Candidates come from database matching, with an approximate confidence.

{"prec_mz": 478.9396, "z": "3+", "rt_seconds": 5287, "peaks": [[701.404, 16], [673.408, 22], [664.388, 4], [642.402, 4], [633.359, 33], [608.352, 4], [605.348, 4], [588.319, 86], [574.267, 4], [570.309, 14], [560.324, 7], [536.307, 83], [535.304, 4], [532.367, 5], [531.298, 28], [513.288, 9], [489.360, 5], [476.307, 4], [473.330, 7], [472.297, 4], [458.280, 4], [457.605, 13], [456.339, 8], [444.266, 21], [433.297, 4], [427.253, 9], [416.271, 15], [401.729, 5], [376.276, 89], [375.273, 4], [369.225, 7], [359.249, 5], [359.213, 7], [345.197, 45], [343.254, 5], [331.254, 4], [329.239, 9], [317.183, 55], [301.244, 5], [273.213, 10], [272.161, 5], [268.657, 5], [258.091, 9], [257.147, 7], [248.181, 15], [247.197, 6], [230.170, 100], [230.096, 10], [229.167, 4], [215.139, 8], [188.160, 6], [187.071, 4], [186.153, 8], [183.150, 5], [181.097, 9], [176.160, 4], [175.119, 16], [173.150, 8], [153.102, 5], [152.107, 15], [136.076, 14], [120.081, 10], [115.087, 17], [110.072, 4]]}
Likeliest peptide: [TMT6plex]-DVSGLTPC[Carbamidomethyl]K[TMT6plex] 99%
Chemical formula: C56[13C]8H109N13[15N]2O19S
Share of listed intensity explained: 69%
Cleavages seen: 8 of 8
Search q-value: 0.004
Source protein: Photosystem I reaction center subunit III (psaF, Q4G3B9)
Location: 24-32
Species: Emiliania huxleyi
Precursor neutral mass: 1433.797 Da
Explained peaks: y1 at 376.28; y2 at 536.31; y2²⁺ at 268.66; y3 at 633.36; y3²⁺ at 317.18; b1 at 345.20; b2 at 444.27; b3 at 531.30; b4 at 588.32; b5 at 701.40; y1-NH3 at 359.25; b3-H2O at 513.29; b4-H2O at 570.31; a2 at 416.27; a4 at 560.32; a5 at 673.41; LT internal at 215.14; PC[Carbamidomethyl]-CO internal at 230.10; PC[Carbamidomethyl] internal at 258.09; GLT internal at 272.16; whole tag at 230.17

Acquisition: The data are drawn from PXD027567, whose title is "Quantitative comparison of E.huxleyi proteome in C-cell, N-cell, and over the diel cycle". organism=Emiliania huxleyi. The peptides result from digestion with trypsin. Precursors were fragmented using HCD; instrument: Q Exactive HF.